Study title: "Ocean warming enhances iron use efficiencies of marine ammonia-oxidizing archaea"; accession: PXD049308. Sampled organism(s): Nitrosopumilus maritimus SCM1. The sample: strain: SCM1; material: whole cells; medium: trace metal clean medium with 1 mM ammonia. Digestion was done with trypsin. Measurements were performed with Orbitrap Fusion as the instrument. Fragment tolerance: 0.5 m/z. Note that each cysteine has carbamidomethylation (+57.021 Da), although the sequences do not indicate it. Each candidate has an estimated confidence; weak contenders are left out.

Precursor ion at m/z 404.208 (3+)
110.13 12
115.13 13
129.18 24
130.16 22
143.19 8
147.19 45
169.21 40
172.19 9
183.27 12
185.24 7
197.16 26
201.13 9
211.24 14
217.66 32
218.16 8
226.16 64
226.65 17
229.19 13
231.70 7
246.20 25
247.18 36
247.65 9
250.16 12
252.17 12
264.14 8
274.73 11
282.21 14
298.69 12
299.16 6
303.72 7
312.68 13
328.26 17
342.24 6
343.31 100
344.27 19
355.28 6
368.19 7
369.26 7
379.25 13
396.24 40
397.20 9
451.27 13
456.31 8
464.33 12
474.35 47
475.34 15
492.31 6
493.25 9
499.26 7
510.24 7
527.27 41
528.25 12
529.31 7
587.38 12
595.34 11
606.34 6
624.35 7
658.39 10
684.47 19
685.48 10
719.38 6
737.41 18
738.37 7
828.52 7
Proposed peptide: GSHNMPLMPVK, probability 0.99
Modifications: none | Molecular formula: C52H87N15O14S2 | Explained intensity: 50% | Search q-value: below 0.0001 | Protein match: Fructose-1,6-bisphosphate aldolase/phosphatase (fbp, A9A3J9) | Protein positions: 266-276 | Taxon: Nitrosopumilus maritimus | Neutral mass: 1209.602 Da | Order taken from the database: G1-H3
Annotation: 147.19 [y1]; 246.20 [y2]; 343.31 [y3]; 172.19 [y3++]; 474.35 [y4]; 587.38 [y5]; 684.47 [y6]; 282.21 [b3]; 396.24 [b4]; 527.27 [b5]; 624.35 [b6]; 312.68 [b6++]; 737.41 [b7]; 129.18 [y1-H2O]; 229.19 [y2-NH3]; 379.25 [b4-NH3]; 510.24 [b5-NH3]; 606.34 [b6-H2O]; 303.72 [b6-H2O++]; 719.38 [b7-H2O]; 368.19 [a4]; 110.13 [imm. H]; 397.20 [b4 M+1]; 475.34 [y4 M+1]; 528.25 [b5 M+1]; 685.48 [y6 M+1]; 738.37 [b7 M+1]